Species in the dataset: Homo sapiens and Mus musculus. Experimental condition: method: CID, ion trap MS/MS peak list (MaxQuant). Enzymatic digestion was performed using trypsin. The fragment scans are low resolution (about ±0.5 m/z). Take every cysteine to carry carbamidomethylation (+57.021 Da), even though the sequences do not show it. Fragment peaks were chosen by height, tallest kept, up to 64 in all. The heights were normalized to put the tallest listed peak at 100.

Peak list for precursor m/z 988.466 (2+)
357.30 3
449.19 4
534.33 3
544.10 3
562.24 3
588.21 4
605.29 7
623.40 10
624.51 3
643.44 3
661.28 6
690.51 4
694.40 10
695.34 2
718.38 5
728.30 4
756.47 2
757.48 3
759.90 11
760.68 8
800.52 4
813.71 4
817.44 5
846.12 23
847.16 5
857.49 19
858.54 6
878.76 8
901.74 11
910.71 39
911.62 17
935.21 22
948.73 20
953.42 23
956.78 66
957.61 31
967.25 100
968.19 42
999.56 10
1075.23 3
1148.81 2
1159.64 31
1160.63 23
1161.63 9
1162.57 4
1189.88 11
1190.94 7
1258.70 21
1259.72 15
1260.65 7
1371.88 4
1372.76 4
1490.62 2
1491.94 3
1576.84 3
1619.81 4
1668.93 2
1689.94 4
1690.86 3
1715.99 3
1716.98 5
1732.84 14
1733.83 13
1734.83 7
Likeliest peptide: [Carbamyl]-IEGDM[Oxidation]IVCAAYAHELPK
P(correct): 0.85
Not ruled out: something unlisted 0.15
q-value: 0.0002
Measured neutral mass: 1974.917 Da
Order not fixed by the main ion series: G3-D4, P16-K17
Peak annotations:
357.30: y3
588.21: b5-NH3
605.29: b5
623.40: y5
624.51: y5 iso1
694.40: y6
695.34: y6 iso1
718.38: b6
759.90: y13^2
817.44: b7
846.12: y15^2
857.49: y7
858.54: y7 iso1
901.74: y16-H2O^2
910.71: y16^2
999.56: y9
1159.64: y10
1160.63: y10 iso1
1258.70: y11
1259.72: y11 iso1
1371.88: y12
1372.76: y12 iso1
1490.62: b13
1619.81: b14
1732.84: b15
1733.83: b15 iso1